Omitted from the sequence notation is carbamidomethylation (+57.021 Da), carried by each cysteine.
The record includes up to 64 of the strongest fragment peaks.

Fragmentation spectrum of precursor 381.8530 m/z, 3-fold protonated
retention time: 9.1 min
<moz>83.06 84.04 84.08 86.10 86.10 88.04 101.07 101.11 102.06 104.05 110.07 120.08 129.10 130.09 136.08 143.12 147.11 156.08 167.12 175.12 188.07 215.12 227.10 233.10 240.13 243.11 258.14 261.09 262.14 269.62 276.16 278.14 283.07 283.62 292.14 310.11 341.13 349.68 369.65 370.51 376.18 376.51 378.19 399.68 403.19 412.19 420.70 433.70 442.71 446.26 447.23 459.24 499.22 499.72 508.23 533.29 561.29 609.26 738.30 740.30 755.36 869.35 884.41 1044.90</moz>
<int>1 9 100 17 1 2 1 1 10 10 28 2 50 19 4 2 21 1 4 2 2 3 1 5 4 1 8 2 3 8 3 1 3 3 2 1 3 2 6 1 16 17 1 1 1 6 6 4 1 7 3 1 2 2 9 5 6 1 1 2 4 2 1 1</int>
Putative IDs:
#1 KMEGHDGIEK [99%]
Molecular formula: C47H78N14O17S; Order not fixed by the main ion series: G7-I8
Ion assignments:
mz,ion
84.04,E-H2O immonium
84.08,K-NH3 immonium
86.10,L/I immonium
88.04,D immonium
101.11,a1
102.06,E immonium
104.05,M immonium
110.07,H immonium
129.10,y1-H2O
130.09,y1-NH3
147.11,y1
215.12,y4-NH3²⁺
233.10,int(ME-CO)
243.11,b2-NH3
258.14,y2-H2O
261.09,int(ME)
276.16,y2
283.62,b5-NH3²⁺
292.14,b5²⁺
310.11,int(GHD)
341.13,b6-NH3²⁺
349.68,y6²⁺
369.65,b7-NH3²⁺
376.18,precursor-NH3³⁺
376.51,precursor-NH3³⁺ M+1
378.19,y7²⁺
433.70,y8-H2O²⁺
442.71,y8²⁺
446.26,y4
499.22,b9²⁺
499.72,y9-NH3²⁺
508.23,y9²⁺
561.29,y5
738.30,b7-NH3
755.36,y7
884.41,y8

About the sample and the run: organism=Homo sapiens. Conditions of this sample: material: peripheral blood mononuclear cell nuclear extract; treatment: none (nuclear proteome); extract: nuclear extract, FASP digest; method: label-free, SAX fractionation; fraction: SAX pH 8. The protease used was trypsin. Precursor fragmentation: HCD.